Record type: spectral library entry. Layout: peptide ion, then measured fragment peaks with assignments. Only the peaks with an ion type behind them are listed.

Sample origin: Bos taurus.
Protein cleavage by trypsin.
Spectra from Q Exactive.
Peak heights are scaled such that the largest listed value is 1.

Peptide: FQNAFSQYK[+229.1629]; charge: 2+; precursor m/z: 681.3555
Mz 120.081 | height 1.000 | id F immonium
Mz 230.170 | height 0.359 | id whole tag
Mz 376.275 | height 0.263 | id y1
Mz 754.429 | height 0.260 | id y4
Mz 276.134 | height 0.256 | id b2
Mz 539.339 | height 0.220 | id y2
Mz 901.497 | height 0.151 | id y5
Mz 259.107 | height 0.093 | id b2-NH3
Mz 390.176 | height 0.090 | id b3
Mz 1086.577 | height 0.082 | id y7
Mz 186.088 | height 0.075 | id internal NA
Mz 667.397 | height 0.072 | id y3
Mz 158.092 | height 0.071 | id internal NA-CO
Mz 333.156 | height 0.056 | id internal NAF
Mz 972.537 | height 0.051 | id y6
Mz 650.373 | height 0.046 | id y3-NH3
Mz 243.109 | height 0.044 | id internal QN
Mz 101.071 | height 0.043 | id Q immonium
Mz 314.146 | height 0.039 | id internal QNA
Mz 136.076 | height 0.039 | id Y immonium
Mz 461.214 | height 0.038 | id b4
Mz 373.150 | height 0.036 | id b3-NH3
Mz 444.188 | height 0.025 | id b4-NH3
ID confidence: confident